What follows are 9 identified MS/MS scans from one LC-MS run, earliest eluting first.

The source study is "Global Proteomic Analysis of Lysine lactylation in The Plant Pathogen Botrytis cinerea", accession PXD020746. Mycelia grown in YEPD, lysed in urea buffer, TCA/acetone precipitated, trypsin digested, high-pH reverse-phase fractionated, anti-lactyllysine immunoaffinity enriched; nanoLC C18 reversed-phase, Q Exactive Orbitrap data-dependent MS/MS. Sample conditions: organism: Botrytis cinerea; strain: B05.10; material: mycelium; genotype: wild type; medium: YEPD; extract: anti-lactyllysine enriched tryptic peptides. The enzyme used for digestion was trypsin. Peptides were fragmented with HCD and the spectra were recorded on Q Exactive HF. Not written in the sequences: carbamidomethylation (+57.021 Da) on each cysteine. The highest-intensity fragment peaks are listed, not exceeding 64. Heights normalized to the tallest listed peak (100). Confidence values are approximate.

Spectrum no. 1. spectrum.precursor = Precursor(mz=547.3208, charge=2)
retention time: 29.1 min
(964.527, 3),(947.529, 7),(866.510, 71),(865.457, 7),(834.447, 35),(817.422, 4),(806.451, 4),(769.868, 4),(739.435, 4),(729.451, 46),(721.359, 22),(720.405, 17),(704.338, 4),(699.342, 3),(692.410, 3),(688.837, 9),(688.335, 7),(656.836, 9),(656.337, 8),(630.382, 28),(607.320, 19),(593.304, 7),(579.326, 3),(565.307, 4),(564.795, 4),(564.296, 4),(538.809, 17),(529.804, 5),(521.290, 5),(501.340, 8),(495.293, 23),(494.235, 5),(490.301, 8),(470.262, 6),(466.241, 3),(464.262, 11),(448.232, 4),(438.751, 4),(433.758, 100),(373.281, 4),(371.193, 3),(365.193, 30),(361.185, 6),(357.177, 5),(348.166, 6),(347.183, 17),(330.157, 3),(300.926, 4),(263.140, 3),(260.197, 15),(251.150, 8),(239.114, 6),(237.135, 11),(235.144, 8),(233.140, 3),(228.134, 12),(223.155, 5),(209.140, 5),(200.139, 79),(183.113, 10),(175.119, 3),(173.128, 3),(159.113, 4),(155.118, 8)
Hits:
#1 NIHVEQLIK	99%
Neutral mass: 1092.627 Da
Fragment assignments: a2 200.139, int(HV-CO) 209.140, int(IH-CO) 223.155, b2 228.134, int(HV) 237.135, int(IH) 251.150, y2 260.197, b3-H2O 347.183, b3-NH3 348.166, int(VEQ) 357.177, b6(2+) 361.185, b3 365.193, int(EQL) 371.193, y3 373.281, y7(2+) 433.758, b4 464.262, int(VEQL) 470.262, y8(2+) 490.301, int(HVEQ) 494.235, y4 501.340, precursor-NH3(2+) 538.809, a5 565.307, b5 593.304, y5 630.382, b6-NH3 704.338, b6 721.359, y6 729.451, a7 806.451, b7-NH3 817.422, b7 834.447, y7 866.510, b8 947.529

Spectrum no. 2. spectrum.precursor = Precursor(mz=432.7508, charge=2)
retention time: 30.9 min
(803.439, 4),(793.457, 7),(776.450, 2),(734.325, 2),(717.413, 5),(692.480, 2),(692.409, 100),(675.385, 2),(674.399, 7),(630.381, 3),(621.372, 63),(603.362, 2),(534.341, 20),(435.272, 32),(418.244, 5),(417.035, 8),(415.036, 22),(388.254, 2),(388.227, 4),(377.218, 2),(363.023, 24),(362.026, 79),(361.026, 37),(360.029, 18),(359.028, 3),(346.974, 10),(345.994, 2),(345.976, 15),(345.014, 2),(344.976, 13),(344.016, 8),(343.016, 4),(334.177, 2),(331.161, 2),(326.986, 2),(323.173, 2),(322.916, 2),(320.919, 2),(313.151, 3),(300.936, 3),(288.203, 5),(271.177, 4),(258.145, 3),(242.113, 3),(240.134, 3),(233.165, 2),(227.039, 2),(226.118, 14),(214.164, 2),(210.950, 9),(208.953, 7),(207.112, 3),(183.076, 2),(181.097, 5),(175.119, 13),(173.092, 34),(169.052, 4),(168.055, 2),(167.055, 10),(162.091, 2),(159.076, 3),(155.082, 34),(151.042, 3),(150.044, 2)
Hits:
#1 ATASVFLR	99%
Neutral mass: 863.487 Da
Fragment assignments: b2-H2O 155.082, int(AS) 159.076, b2 173.092, y1 175.119, b3-H2O 226.118, int(ASV-H2O) 240.134, int(ASV) 258.145, y2-NH3 271.177, y2 288.203, b4-H2O 313.151, b4 331.161, int(SVF) 334.177, y7-H2O(2+) 388.227, y3-NH3 418.244, y3 435.272, y4 534.341, y5-H2O 603.362, y5 621.372, y6-H2O 674.399, y6-NH3 675.385, y6 692.409, y7 793.457

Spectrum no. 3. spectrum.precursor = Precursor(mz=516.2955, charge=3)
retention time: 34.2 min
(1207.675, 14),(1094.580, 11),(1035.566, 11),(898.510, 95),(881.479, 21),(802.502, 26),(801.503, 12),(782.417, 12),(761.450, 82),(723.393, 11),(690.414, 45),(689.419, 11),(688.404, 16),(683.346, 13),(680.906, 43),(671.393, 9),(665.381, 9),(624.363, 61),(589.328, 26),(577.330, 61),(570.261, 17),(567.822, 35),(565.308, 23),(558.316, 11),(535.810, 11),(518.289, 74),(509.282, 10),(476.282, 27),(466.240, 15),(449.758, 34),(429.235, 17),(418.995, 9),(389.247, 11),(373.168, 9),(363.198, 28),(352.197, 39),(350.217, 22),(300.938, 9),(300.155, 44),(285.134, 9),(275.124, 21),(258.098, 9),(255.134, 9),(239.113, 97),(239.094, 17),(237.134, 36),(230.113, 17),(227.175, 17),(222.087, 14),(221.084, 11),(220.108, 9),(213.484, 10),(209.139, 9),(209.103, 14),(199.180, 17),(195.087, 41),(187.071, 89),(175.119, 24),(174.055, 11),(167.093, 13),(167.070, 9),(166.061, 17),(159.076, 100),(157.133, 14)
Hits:
#1 DALLVHHALTLSTR	99%
Neutral mass: 1545.865 Da
Fragment assignments: a2 159.076, y1 175.119, b2 187.071, int(LL-CO) 199.180, int(HA) 209.103, int(VH-CO) 209.139, int(LL) 227.175, int(VH) 237.134, int(HH) 275.124, b3 300.155, int(LVH) 350.217, y3 363.198, b8(2+) 429.235, y8(2+) 449.758, y4 476.282, y9-H2O(2+) 509.282, y9(2+) 518.289, y10(2+) 567.822, y5 577.330, y11(2+) 624.363, y12(2+) 680.906, y6 690.414, y7 761.450, y8-NH3 881.479, y8 898.510, y9 1035.566

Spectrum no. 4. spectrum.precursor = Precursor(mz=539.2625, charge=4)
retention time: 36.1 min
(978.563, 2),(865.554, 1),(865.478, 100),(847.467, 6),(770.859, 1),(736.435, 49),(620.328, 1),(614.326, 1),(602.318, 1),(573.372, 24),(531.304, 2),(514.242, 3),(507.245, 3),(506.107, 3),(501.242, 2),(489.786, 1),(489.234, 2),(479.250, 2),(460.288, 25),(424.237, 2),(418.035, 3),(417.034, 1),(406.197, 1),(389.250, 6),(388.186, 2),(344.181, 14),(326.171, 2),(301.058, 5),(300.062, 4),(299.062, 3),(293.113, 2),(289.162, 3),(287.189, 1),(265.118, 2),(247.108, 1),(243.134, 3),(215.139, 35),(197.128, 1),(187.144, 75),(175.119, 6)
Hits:
#1 RYEGWFHQLHADLPDNR	90%
Neutral mass: 2153.021 Da
Fragment assignments: y1 175.119, y2 289.162, y4 501.242, b12(3+) 514.242, y5 614.326, b12(2+) 770.859

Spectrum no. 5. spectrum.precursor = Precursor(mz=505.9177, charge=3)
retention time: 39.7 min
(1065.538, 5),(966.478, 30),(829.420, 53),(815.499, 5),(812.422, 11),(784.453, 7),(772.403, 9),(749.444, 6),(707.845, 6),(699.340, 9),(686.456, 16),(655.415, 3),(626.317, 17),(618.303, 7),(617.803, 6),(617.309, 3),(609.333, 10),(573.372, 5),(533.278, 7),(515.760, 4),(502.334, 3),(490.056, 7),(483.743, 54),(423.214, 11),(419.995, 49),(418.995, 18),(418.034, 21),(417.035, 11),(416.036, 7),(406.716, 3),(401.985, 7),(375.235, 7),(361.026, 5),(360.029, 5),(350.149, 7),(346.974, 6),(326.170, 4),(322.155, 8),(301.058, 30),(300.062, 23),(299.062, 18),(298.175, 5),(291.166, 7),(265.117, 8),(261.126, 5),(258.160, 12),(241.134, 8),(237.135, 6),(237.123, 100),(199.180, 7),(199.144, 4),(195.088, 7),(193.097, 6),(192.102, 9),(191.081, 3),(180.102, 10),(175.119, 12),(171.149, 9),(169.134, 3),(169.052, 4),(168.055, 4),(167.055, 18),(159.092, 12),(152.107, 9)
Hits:
#1 TYWVHGYSFTVR	99%
Neutral mass: 1514.731 Da
Fragment assignments: imm(W) 159.092, y1 175.119, int(HG) 195.088, a2 237.123, int(VH) 237.135, b2 265.117, int(YW-CO) 322.155, int(YW) 350.149, y3 375.235, int(WVH) 423.214, y8(2+) 483.743, y9(2+) 533.278, y5 609.333, y10-H2O(2+) 617.309, y10-NH3(2+) 617.803, y10-NH3(2+) M+1 618.303, y10(2+) 626.317, y11-NH3(2+) 699.340, y11(2+) 707.845, y6 772.403, y7 829.420, y8 966.478, y9 1065.538

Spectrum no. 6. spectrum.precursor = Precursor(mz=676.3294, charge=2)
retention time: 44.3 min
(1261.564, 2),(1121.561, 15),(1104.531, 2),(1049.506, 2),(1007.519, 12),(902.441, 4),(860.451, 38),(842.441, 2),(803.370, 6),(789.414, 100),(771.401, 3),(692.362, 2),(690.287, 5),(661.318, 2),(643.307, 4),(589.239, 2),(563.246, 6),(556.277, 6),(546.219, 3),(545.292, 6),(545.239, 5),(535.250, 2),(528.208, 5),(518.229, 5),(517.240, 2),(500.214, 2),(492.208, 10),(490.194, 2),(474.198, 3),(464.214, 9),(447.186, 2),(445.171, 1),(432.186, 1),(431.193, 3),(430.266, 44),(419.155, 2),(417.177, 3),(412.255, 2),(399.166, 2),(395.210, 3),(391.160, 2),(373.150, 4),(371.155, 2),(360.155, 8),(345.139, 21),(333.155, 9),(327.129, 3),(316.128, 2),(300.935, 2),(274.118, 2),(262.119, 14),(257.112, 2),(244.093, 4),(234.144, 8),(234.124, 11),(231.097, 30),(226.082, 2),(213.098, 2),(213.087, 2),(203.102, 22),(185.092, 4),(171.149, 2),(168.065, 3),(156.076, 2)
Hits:
#1 TENFAPFDPVSK	99%
Neutral mass: 1350.644 Da
Fragment assignments: a2 203.102, b2-H2O 213.087, int(EN-H2O) 226.082, b2 231.097, int(NF-CO) 234.124, y2 234.144, int(EN) 244.093, int(NF) 262.119, b3-H2O 327.129, int(NFA) 333.155, b3 345.139, int(PFD) 360.155, int(ENF-H2O) 373.150, int(ENF) 391.160, y7(2+) 395.210, y4-H2O 412.255, y4 430.266, int(APFD) 431.193, a4 464.214, b4-H2O 474.198, b4 492.208, a5 535.250, b5-H2O 545.239, y5 545.292, b5-NH3 546.219, int(PFDPV) 556.277, b5 563.246, int(PFDPVS) 643.307, y6 692.362, y7-H2O 771.401, y7 789.414, y8-H2O 842.441, y8 860.451, y9 1007.519, y10-NH3 1104.531, y10 1121.561

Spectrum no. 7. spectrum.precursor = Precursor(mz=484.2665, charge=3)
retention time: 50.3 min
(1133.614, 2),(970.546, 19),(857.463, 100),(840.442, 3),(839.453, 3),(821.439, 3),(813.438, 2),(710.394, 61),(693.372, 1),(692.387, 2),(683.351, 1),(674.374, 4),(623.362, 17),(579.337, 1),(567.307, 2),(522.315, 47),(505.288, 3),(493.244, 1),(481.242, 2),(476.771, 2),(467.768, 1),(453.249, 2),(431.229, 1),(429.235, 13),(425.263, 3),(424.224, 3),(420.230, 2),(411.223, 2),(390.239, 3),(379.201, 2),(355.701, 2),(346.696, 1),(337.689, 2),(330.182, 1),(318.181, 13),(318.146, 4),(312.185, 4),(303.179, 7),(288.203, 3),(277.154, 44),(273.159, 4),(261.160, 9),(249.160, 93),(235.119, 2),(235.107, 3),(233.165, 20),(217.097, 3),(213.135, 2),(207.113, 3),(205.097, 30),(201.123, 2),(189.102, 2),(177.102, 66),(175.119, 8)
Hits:
#1 GFIYIFSTPHLR	99%
Neutral mass: 1449.778 Da
Fragment assignments: y1 175.119, a2 177.102, b2 205.097, int(FS-CO) 207.113, y3(2+) 213.135, int(FS-H2O) 217.097, int(FI-CO) 233.165, int(FS) 235.107, int(PH) 235.119, int(IY-CO) 249.160, int(FI) 261.160, int(IY) 277.154, y2 288.203, y5-H2O(2+) 303.179, y5(2+) 312.185, b3 318.181, y6-H2O(2+) 346.696, y6(2+) 355.701, int(IYI) 390.239, y7-H2O(2+) 420.230, int(FIY) 424.224, y3 425.263, y7(2+) 429.235, a4 453.249, y8-H2O(2+) 476.771, b4 481.242, y4-NH3 505.288, y4 522.315, y9(2+) 567.307, y5 623.362, y6-H2O 692.387, y6-NH3 693.372, y6 710.394, y7-H2O 839.453, y7-NH3 840.442, y7 857.463, y8 970.546, y9 1133.614

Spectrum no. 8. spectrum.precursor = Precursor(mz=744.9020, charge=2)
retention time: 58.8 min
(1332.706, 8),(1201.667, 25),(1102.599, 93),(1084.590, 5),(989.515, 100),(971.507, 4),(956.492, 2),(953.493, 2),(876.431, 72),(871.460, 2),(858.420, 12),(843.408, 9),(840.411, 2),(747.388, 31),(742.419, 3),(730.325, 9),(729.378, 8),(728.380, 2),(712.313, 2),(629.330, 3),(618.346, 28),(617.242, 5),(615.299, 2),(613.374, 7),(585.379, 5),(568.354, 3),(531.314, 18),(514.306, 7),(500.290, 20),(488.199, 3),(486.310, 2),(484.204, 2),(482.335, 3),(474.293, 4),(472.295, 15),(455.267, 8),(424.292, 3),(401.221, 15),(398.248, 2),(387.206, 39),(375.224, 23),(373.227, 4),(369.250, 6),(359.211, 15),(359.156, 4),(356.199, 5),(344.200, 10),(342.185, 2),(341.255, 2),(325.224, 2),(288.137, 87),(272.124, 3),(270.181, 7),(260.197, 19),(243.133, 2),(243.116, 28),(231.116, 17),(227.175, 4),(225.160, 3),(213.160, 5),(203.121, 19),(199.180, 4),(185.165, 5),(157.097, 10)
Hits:
#1 GVMVLLEESGVDLK	99%
Neutral mass: 1487.789 Da
Fragment assignments: b2 157.097, int(VL-CO) 185.165, int(LL-CO) 199.180, int(VM-CO) 203.121, int(VL) 213.160, int(LL) 227.175, int(VM) 231.116, int(LE) 243.133, y2 260.197, int(GVD) 272.124, b3 288.137, int(MVL) 344.200, int(SGVD) 359.156, a4 359.211, y3 375.224, b4 387.206, a5 472.295, y4 474.293, b5 500.290, y5 531.314, a6 585.379, b6 613.374, y6 618.346, y7-H2O 729.378, b7 742.419, y7 747.388, y8-H2O 858.420, b8 871.460, y8 876.431, y9-H2O 971.507, y9 989.515, y10-H2O 1084.590, y10 1102.599, y11 1201.667, y12 1332.706

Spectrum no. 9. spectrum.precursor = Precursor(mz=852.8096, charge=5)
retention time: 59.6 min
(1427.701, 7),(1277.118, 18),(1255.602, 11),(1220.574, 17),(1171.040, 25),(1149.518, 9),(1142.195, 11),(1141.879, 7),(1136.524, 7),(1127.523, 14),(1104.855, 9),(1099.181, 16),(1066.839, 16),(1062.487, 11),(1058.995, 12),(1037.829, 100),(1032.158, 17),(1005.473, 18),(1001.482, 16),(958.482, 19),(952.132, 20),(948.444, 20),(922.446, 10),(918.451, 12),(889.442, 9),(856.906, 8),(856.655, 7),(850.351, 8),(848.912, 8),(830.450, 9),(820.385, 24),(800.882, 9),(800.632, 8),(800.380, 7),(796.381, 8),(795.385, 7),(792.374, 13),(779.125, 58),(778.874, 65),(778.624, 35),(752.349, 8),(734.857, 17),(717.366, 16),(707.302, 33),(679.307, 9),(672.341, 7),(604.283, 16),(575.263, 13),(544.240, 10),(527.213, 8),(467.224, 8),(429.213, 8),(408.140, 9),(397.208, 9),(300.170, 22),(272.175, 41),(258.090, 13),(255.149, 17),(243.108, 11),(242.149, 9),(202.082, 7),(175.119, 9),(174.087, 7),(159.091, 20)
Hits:
#1 WLEDYLQNSPCTSIIVSHDSAFLDNVCQHIIHYER	90%
Neutral mass: 4259.012 Da
Fragment assignments: imm(W) 159.091, int(NS-CO) 174.087, y1 175.119, int(NS) 202.082, int(LQ) 242.149, int(QN) 243.108, int(PC) 258.090, a2 272.175, b2 300.170, int(EDY) 408.140, b3 429.213, y3 467.224, b4 544.240, y4 604.283, int(PCTSII) 672.341, a5 679.307, b5 707.302, y5 717.366, y11(2+) 734.857, y12(2+) 792.374, b6 820.385, y6 830.450, y13(2+) 848.912, y22(3+) 889.442, y23(3+) 918.451, y14(2+) 922.446, b7 948.444, y24(3+) 952.132, y16(2+) 1001.482, y25(3+) 1005.473, y26(3+) 1037.829, y17(2+) 1058.995, b8 1062.487, y27(3+) 1066.839, y28(3+) 1104.855, y18(2+) 1127.523, b9 1149.518, y19(2+) 1171.040, y20(2+) 1220.574, y9 1255.602, y21(2+) 1277.118, y24(2+) 1427.701